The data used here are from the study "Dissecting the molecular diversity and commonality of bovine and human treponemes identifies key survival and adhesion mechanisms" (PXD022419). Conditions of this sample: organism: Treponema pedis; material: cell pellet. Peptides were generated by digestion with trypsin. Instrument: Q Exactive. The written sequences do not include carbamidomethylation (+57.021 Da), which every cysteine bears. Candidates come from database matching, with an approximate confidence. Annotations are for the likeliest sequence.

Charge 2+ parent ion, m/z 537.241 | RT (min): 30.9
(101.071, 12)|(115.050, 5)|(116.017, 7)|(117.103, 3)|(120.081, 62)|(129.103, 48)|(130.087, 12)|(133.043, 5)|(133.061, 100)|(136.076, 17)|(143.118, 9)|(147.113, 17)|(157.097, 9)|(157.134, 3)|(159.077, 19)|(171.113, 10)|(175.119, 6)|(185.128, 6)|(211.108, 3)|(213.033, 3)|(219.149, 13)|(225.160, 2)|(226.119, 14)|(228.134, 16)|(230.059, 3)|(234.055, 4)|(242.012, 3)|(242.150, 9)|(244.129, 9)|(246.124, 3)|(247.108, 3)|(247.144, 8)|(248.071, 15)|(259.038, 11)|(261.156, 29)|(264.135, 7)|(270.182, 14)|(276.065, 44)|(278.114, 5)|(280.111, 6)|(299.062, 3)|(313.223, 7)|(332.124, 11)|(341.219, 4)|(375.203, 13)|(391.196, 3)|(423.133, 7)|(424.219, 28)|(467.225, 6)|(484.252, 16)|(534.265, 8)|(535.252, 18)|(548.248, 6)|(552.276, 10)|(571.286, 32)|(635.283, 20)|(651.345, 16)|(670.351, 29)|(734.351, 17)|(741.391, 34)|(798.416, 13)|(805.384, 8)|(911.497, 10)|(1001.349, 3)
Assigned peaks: {"immonium Q": 101.071, "immonium F": 120.081, "y1-H2O": 129.103, "y1-NH3": 130.087, "immonium C(cam)": 133.043, "immonium Y": 136.076, "y1": 147.113, "y2-NH3": 244.129, "a2": 248.071, "y2": 261.156, "b2": 276.065, "internal FVQ": 375.203, "y6-NH3(2+)": 391.196, "b3": 423.133, "y3": 424.219, "y4-H2O": 534.265, "y4-NH3": 535.252, "y4": 552.276, "y5": 651.345, "y6": 798.416}
Top hit: DCFVQYNK
Estimated probability: 0.99
Modifications: only the fixed ones | Chemical formula: C47H68N12O15S | Calculated monoisotopic mass: 1072.4648 Da | Intensity explained: 43% | Bond coverage: 6 of 7 | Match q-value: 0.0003 | Neutral mass: 1072.467 Da | Order not fixed by the main ion series: D1-C2